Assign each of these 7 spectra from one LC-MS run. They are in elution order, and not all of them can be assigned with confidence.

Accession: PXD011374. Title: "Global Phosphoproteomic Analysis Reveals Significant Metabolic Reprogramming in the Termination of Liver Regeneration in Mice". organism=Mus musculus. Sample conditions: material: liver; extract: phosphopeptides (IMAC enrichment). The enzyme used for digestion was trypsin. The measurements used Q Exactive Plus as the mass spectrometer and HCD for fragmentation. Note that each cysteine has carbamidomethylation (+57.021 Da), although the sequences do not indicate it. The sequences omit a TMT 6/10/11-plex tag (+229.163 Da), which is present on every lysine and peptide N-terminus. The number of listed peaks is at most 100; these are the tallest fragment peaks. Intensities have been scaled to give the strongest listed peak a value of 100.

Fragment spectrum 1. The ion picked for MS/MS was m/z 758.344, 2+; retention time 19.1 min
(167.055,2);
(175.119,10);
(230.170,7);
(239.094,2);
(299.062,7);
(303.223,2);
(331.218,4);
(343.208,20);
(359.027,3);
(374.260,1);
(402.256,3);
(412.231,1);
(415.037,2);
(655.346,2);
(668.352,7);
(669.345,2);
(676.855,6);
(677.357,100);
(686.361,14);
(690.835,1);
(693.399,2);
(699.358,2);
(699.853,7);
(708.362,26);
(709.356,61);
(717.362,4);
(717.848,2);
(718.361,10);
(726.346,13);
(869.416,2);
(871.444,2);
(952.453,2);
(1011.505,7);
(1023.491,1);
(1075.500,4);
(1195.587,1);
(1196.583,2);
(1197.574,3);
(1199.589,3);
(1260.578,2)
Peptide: TAM[+15.9949]GSNQAS[+79.9663]PAR (95%)
Theoretical neutral mass: 1514.6751 Da | From protein: Protein Niban 1 (Niban1, Q3UW53) | Species: Mus musculus | Measured neutral mass: 1514.673 Da
Explained peaks: [(175.119, "y1"), (230.170, "tag ion"), (303.223, "a1"), (331.218, "b1"), (343.208, "y3"), (374.260, "a2"), (402.256, "b2"), (412.231, "y4-H3PO4"), (709.356, "prec-H3PO4^2"), (726.346, "prec-CH4SO^2"), (869.416, "y9-H3PO4"), (871.444, "b7-CH4SO"), (1075.500, "b9-H3PO4")]

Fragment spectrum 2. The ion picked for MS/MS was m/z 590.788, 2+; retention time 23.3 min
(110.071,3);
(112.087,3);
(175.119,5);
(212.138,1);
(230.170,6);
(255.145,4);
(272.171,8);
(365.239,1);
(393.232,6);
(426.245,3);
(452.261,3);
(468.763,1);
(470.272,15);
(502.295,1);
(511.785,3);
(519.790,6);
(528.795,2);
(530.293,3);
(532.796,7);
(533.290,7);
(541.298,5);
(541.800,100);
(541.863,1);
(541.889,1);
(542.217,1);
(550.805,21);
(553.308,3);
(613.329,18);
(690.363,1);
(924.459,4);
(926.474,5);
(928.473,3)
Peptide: YHT[+79.9663]PTPR (99%)
Theoretical neutral mass: 1179.5641 Da | From protein: Protein transport protein Sec16B (Sec16b, Q91XT4) | Species: Mus musculus | Measured neutral mass: 1179.561 Da
Explained peaks: [(110.071, "immonium H"), (112.087, "immonium R-NH3"), (175.119, "y1"), (230.170, "tag ion"), (255.145, "y2-NH3"), (272.171, "y2"), (365.239, "a1"), (393.232, "b1"), (452.261, "y4-H2O"), (470.272, "y4"), (502.295, "a2"), (530.293, "b2"), (541.800, "prec-H3PO4^2"), (553.308, "y5-H3PO4"), (613.329, "b3-H3PO4"), (690.363, "y6-H3PO4")]

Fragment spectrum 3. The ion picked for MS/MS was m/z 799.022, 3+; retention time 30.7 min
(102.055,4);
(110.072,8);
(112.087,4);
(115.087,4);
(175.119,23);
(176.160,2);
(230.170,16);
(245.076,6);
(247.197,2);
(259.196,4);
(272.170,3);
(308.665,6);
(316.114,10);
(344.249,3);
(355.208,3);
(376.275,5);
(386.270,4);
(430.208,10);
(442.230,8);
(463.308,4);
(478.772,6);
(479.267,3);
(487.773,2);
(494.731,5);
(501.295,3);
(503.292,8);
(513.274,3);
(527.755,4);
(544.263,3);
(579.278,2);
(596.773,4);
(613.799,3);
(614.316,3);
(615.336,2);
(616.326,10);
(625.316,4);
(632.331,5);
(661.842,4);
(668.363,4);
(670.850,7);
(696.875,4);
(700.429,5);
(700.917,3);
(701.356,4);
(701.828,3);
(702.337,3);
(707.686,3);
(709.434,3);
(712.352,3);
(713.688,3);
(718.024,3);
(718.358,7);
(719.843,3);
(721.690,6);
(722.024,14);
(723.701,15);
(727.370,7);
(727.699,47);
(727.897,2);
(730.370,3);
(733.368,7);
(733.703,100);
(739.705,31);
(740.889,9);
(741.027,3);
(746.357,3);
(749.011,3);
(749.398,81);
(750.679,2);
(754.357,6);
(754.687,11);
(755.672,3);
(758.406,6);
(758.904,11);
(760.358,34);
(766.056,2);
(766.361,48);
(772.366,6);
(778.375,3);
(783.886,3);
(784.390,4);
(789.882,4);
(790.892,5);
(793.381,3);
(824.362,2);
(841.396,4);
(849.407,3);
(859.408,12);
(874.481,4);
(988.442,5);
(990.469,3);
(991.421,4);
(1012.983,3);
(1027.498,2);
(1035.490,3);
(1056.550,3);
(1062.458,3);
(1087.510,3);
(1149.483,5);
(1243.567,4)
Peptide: RDDQDEVSS[+79.9663]VRS[+79.9663]EGGTIR (50%); RDDQDEVS[+79.9663]SVRS[+79.9663]EGGTIR (40%); RDDQDEVS[+79.9663]S[+79.9663]VRSEGGTIR (5%)
Too few site-determining ions to place the modification firmly.
From protein: La ribonucleoprotein 1B (Larp1b, F6U5V1) | Species: Mus musculus | Measured neutral mass: 2394.044 Da
Explained peaks (best match): [(102.055, "immonium E"), (112.087, "immonium R-NH3"), (175.119, "y1"), (230.170, "tag ion"), (308.665, "b3^2"), (386.270, "b1"), (430.208, "b5^2"), (478.772, "y9-H3PO4^2"), (494.731, "b6^2"), (501.295, "b2"), (503.292, "y5"), (527.755, "y9^2"), (544.263, "b7^2"), (614.316, "y6-H2O"), (616.326, "b3"), (632.331, "y6"), (701.356, "y7-H3PO4"), (719.843, "y13-H3PO4^2"), (766.361, "prec-H3PO4^3"), (841.396, "b5-H2O"), (859.408, "b5"), (988.442, "b6"), (1087.510, "b7"), (1243.567, "b9-H3PO4")]

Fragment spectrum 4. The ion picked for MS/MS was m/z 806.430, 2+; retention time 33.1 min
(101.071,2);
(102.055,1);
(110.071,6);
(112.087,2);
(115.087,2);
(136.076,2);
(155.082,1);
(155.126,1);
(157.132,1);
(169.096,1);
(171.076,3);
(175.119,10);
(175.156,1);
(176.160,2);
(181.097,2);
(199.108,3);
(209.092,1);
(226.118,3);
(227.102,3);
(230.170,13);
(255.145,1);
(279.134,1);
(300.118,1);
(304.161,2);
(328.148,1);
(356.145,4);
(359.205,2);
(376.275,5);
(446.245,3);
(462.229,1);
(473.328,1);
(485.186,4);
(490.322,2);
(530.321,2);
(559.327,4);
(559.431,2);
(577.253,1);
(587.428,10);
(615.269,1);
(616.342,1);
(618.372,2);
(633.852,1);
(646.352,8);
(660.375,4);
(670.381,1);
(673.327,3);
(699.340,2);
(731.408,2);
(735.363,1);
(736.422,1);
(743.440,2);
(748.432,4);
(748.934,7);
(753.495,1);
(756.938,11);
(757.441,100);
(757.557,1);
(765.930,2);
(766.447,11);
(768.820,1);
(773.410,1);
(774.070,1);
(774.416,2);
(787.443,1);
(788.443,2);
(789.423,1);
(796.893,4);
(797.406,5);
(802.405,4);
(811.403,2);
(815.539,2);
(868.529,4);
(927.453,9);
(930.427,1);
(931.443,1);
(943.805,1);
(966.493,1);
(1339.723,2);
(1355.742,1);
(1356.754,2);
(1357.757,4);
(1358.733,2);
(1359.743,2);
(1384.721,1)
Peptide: KPS[+79.9663]DASAIER (99%)
Theoretical neutral mass: 1610.8435 Da | From protein: USP6 N-terminal-like protein (Usp6nl, Q80XC3) | Species: Mus musculus | Measured neutral mass: 1610.845 Da
Explained peaks: [(102.055, "immonium E"), (112.087, "immonium R-NH3"), (175.119, "y1"), (230.170, "tag ion"), (304.161, "y2"), (559.431, "a1"), (587.428, "b1"), (646.352, "y6"), (670.381, "b9-H3PO4^2"), (753.495, "b3-H3PO4"), (757.441, "prec-H3PO4^2"), (868.529, "b4-H3PO4"), (927.453, "y9-H3PO4")]

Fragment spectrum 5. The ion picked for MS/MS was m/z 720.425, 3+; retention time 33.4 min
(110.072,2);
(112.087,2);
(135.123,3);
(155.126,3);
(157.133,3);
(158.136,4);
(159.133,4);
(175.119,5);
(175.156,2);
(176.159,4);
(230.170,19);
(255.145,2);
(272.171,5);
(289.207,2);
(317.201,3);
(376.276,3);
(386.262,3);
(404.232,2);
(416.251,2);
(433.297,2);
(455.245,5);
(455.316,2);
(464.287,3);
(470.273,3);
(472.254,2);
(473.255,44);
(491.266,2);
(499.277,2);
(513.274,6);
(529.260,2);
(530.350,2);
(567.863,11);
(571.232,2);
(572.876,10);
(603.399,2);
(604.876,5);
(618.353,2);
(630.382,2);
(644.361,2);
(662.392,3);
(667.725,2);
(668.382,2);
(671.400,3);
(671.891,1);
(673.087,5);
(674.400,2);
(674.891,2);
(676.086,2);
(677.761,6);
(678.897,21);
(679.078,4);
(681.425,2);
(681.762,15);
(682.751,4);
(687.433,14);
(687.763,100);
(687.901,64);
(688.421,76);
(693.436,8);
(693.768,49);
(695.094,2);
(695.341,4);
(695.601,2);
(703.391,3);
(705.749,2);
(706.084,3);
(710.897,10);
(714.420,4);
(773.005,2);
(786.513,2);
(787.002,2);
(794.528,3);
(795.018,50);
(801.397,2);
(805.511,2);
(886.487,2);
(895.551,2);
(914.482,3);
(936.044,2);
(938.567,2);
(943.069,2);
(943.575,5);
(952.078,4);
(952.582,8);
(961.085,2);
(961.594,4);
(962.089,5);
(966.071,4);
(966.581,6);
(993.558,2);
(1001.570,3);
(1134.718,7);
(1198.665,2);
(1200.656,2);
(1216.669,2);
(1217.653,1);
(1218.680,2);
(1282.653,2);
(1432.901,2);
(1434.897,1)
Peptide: SSS[+79.9663]PKPKPLPTPR (98%)
Theoretical neutral mass: 2158.2484 Da | From protein: E3 ubiquitin-protein ligase MYCBP2 (Mycbp2, Q7TPH6) | Species: Mus musculus | Measured neutral mass: 2158.253 Da
Explained peaks: [(112.087, "immonium R-NH3"), (175.119, "y1"), (230.170, "tag ion"), (255.145, "y2-NH3"), (272.171, "y2"), (289.207, "a1"), (317.201, "b1"), (404.232, "b2"), (464.287, "b5-H3PO4^2"), (470.273, "y4"), (473.255, "b3-H3PO4"), (513.274, "b5^2"), (530.350, "y10^3"), (567.863, "y8^2"), (571.232, "b3"), (662.392, "y6-H2O"), (687.763, "prec-H3PO4^3"), (714.420, "prec-H2O^3"), (795.018, "y10^2"), (895.551, "b11-H3PO4^2"), (1134.718, "y8")]

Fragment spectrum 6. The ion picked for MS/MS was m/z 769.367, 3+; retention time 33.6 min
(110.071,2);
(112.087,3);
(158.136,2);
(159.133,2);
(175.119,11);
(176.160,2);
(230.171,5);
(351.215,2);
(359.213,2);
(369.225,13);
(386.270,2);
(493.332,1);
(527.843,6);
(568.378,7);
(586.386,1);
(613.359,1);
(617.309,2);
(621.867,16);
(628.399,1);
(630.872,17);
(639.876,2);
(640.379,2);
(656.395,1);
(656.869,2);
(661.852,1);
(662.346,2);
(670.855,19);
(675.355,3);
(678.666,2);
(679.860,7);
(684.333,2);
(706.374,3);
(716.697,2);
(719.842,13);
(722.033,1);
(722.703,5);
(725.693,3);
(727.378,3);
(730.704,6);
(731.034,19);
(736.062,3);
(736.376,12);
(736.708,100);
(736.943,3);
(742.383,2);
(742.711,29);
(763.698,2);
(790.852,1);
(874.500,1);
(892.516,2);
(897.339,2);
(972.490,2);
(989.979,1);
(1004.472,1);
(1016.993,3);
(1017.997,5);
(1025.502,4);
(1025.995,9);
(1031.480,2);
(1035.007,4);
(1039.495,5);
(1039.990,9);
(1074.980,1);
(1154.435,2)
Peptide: ELRKS[+79.9663]QECLCCER (99%)
Theoretical neutral mass: 2305.0784 Da | From protein: ALS2 C-terminal-like protein (Als2cl, Q60I26) | Species: Mus musculus | Measured neutral mass: 2305.079 Da
Explained peaks: [(112.087, "immonium R-NH3"), (175.119, "y1"), (230.171, "tag ion"), (359.213, "b1"), (493.332, "b4^2"), (527.843, "b5-H3PO4^2"), (628.399, "b3"), (656.395, "b7-H3PO4^2"), (736.708, "prec-H3PO4^3"), (763.698, "prec-NH3^3"), (897.339, "y6"), (1154.435, "y8")]

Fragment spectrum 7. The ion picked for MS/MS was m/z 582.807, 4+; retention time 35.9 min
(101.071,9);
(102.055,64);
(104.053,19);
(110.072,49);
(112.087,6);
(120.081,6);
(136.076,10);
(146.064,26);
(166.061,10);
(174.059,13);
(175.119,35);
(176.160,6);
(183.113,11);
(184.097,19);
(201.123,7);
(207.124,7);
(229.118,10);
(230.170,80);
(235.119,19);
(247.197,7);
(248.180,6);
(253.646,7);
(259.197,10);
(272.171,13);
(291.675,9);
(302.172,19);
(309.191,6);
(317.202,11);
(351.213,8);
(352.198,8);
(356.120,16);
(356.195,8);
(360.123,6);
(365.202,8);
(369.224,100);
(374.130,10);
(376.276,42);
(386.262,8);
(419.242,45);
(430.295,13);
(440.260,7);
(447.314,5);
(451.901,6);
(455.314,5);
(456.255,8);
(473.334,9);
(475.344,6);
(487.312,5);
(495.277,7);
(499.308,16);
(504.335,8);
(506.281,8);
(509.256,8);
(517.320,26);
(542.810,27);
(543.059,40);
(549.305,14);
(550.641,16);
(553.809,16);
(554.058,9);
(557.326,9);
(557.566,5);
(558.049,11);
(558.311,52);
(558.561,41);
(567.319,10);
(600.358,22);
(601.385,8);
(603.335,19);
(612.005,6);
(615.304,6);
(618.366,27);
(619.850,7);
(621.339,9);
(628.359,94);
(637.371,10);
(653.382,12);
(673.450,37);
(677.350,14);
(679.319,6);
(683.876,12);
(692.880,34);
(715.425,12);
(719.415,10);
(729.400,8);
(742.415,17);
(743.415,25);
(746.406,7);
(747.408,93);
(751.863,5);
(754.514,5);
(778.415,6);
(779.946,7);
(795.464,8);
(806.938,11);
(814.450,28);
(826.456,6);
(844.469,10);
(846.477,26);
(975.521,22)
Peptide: SLSTEVEPKES[+79.9663]PHPPR (99%)
Theoretical neutral mass: 2327.1928 Da | From protein: Testis-expressed protein 2 (Tex2, Q6ZPJ0) | Species: Mus musculus | Measured neutral mass: 2327.199 Da
Explained peaks: [(102.055, "immonium E"), (110.072, "immonium H"), (112.087, "immonium R-NH3"), (175.119, "y1"), (183.113, "LS-H2O internal"), (201.123, "LS internal"), (207.124, "PH-CO internal"), (229.118, "EV internal"), (230.170, "tag ion"), (235.119, "PH internal"), (253.646, "y4^2"), (272.171, "y2"), (302.172, "y5^2"), (317.202, "b1"), (351.213, "y3-H2O"), (352.198, "y3-NH3"), (369.224, "y3"), (451.901, "y9^3"), (487.312, "KE internal"), (499.308, "b3-H2O"), (506.281, "y4"), (517.320, "b3"), (558.311, "prec-H3PO4^4"), (558.561, "prec-H3PO4^4 M+1"), (600.358, "b4-H2O"), (603.335, "y5"), (618.366, "b4"), (628.359, "y9-H3PO4^2"), (677.350, "y9^2"), (692.880, "y10-H3PO4^2"), (715.425, "b9^2"), (719.415, "a5"), (729.400, "b5-H2O"), (742.415, "y11-H3PO4^2"), (747.408, "b5"), (779.946, "b10^2"), (806.938, "y12-H3PO4^2"), (814.450, "b11-H3PO4^2"), (846.477, "b6"), (975.521, "b7")]